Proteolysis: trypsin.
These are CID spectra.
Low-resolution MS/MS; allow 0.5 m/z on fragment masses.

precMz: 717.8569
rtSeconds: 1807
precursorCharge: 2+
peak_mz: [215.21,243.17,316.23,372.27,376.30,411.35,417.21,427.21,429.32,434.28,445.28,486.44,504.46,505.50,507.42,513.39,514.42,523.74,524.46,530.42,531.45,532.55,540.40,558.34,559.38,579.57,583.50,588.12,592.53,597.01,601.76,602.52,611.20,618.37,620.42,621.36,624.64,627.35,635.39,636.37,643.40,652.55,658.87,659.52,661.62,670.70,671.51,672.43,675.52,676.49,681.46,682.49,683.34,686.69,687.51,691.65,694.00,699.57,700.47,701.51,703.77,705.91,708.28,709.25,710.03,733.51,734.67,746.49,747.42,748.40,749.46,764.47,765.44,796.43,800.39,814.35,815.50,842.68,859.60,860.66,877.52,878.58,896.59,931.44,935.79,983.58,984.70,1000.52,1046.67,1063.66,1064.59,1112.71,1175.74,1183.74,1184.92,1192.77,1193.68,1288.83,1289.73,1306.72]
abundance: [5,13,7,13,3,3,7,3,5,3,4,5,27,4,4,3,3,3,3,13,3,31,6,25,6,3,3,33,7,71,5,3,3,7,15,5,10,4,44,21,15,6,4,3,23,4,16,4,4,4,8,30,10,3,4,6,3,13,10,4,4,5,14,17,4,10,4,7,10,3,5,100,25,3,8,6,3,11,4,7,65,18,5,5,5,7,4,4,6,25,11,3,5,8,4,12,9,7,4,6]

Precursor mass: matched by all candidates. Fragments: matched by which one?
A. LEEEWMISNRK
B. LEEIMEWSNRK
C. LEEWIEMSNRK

Best fit: C
Number of matched b and y ions: 13 for A, 11 for B and 17 for C.

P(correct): 0.99
Fragment annotation: 215.21 -> a2+; 243.17 -> b2+; 372.27 -> b3+; 486.44 -> y4-H2O+; 504.46 -> y4+; 505.50 -> y4+ 13C; 530.42 -> a4+; 532.55 -> y8++; 540.40 -> b4-H2O+; 558.34 -> b4+; 559.38 -> b4+ 13C; 588.12 -> y9-H2O++; 597.01 -> y9++; 618.37 -> y5-NH3+; 635.39 -> y5+; 636.37 -> y5+ 13C; 643.40 -> a5+; 661.62 -> y10++; 671.51 -> b5+; 672.43 -> b5+ 13C; 709.25 -> p-H2O++; 746.49 -> y6-H2O+; 747.42 -> y6-NH3+; 748.40 -> y6-NH3+ 13C; 764.47 -> y6+; 765.44 -> y6+ 13C; 800.39 -> b6+; 859.60 -> y7-H2O+; 877.52 -> y7+; 878.58 -> y7+ 13C; 931.44 -> b7+; 1000.52 -> b8-H2O+; 1046.67 -> y8-NH3+; 1063.66 -> y8+; 1064.59 -> y8+ 13C; 1192.77 -> y9+; 1193.68 -> y9+ 13C; 1288.83 -> b10+; 1289.73 -> b10+ 13C